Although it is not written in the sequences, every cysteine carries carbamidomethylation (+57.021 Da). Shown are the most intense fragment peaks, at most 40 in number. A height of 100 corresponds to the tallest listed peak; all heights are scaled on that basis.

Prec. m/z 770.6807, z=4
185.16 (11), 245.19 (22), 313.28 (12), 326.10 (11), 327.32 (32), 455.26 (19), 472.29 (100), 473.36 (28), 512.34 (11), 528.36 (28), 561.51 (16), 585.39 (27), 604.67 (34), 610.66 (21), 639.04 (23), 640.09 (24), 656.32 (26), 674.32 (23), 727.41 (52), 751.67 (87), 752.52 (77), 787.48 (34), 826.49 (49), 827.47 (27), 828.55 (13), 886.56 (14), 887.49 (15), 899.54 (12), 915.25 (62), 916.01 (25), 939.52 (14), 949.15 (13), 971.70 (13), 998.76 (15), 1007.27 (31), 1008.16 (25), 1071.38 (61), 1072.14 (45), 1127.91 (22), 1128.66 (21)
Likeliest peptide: RVAAYLIVM[+15.9949]KDPQPTELAQLVAALPNNK (prob. 99%)
Error: +1.2 ppm
Explained intensity: 64%
Backbone bonds with an ion: 15 of 27
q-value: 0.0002
From protein: Apolipoprotein Bb, tandem duplicate 1 isoform X1 (apobb.1, A0A8M2B7H0)
Residues: 539-566
Species: Danio rerio
Order not fixed by the main ion series: R1-A3, A4-L6, M9-D11, P12-Q13, P14-E16, P25-K28
Peak assignments:
  472.29 y4
  751.67 b13++
  915.25 b16++
  1071.38 b19++
  727.41 y7
  826.49 y8
  787.48 b7
  327.32 b3
  1007.27 b18++
  473.36 y4 isotope
  585.39 y5
  827.47 y8 isotope
  656.32 y6
  674.32 b6
  639.04 b11++
  1127.91 b20++
  610.66 b16+++
  455.26 y4-NH3
  886.56 b8
  939.52 y9
  971.70 b17++

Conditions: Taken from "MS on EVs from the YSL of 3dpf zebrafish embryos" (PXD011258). Species sampled: Danio rerio. The study characterises extracellular vesicles (exosomes) in zebrafish using CD63-pHluorin as a marker. EVs from cultured zebrafish fibroblasts were profiled first. Then EVs from dissociated 3 dpf embryos expressing CD63-pHluorin in the yolk syncytial layer were enriched by GFP-trap and compared with a background pull-down from non-expressing control embryos. Recorded for this sample: material: extracellular vesicles. Digestion protease: trypsin. Acquired on LTQ Orbitrap with HCD. Low-resolution MS/MS; allow 0.5 m/z on fragment masses.